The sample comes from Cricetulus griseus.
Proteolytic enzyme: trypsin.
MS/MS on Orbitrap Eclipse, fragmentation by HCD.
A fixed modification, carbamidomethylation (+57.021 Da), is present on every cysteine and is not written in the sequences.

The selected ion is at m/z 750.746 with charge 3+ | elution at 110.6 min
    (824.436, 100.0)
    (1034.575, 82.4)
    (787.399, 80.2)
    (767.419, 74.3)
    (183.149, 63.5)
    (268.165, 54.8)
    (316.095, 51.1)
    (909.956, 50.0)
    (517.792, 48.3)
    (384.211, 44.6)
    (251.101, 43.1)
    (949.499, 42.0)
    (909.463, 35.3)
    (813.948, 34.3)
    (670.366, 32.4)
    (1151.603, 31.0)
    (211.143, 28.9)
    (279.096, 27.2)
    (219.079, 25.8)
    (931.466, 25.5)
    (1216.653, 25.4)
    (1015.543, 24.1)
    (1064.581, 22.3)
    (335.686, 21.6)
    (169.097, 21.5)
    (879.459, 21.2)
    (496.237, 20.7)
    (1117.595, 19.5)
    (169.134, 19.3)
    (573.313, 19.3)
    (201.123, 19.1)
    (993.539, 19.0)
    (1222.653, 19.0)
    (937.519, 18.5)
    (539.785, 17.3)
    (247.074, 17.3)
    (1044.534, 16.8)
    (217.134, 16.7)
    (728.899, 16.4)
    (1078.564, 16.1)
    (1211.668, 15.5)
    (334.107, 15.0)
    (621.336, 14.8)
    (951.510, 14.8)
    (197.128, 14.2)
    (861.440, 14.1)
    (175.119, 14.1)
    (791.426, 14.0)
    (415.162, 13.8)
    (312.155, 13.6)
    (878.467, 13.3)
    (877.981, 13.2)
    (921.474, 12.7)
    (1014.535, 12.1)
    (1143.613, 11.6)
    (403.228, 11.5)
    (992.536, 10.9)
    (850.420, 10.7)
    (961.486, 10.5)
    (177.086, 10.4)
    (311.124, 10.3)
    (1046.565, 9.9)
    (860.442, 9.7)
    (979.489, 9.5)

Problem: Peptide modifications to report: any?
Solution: The answer is no.

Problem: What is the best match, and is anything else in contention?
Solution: ASPSPVDPVVPAVPIGPPPPGFR 99%

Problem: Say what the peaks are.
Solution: 175.12 [y1], 268.17 [internal-VPA], 312.16 [internal-PVD], 335.69 [y6(2+)], 384.21 [y7(2+)], 496.24 [internal-PSPVD], 517.79 [y10(2+)], 573.31 [y5], 670.37 [y6], 767.42 [y7], 824.44 [y8], 850.42 [b9], 937.52 [y9], 949.50 [b10], 1034.58 [y10], 1117.60 [b12], 1216.65 [b13]

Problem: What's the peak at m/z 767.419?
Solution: It is y7 at m/z 767.419: the last 7 residues (PPPPGFR), charge 1+.

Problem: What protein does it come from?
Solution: Pyruvate carboxylase (Pc, A0A8C2LM04), residues 521 to 543.

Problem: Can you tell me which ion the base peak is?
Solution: That peak, m/z 824.436, is y8: the last 8 residues (GPPPPGFR), charge 1+.